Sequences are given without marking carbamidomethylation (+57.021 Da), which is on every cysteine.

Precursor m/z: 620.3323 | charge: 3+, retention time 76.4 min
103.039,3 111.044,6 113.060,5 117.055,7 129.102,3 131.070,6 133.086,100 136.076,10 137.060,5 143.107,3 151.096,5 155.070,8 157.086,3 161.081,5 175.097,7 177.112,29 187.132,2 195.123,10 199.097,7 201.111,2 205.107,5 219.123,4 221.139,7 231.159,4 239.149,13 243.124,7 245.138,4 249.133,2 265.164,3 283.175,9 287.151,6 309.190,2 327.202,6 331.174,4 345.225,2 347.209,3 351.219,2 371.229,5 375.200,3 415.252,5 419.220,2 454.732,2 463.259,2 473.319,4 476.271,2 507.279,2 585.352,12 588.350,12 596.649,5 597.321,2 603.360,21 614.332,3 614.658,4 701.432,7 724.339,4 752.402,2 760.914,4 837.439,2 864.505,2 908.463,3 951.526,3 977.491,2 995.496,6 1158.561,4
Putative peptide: (-17.03)-QNLNDRLASYLDKVRA (99%)
Modifications: cyclisation to pyroglutamate on the N-terminus
Molecular formula: C80H131N25O26
Calculated mass: 1857.9697 Da
Mass error: +2.9 ppm
Bond coverage: 9 of 15
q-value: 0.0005
Precursor neutral mass: 1857.975 Da
Ion assignments:
m/z 136.076: immonium Y
m/z 345.225: y3+
m/z 351.219: y6++
m/z 419.220: b7++
m/z 454.732: b8++
m/z 473.319: y4+
m/z 476.271: y8++
m/z 588.350: y5+
m/z 614.332: precursor-H2O+++
m/z 614.658: precursor-NH3+++
m/z 701.432: y6+
m/z 724.339: b6+
m/z 752.402: y13-NH3++
m/z 760.914: y13++
m/z 864.505: y7+
m/z 908.463: b8+
m/z 951.526: y8+
m/z 977.491: b9-H2O+
m/z 995.496: b9+
m/z 1158.561: b10+

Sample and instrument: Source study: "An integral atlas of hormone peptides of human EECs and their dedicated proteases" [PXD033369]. Species sampled: Homo sapiens. The sample: genotype: wild type. The peptides under study were measured in the absence of a protease digestion step. Mass spectrometer used: Orbitrap Exploris 480.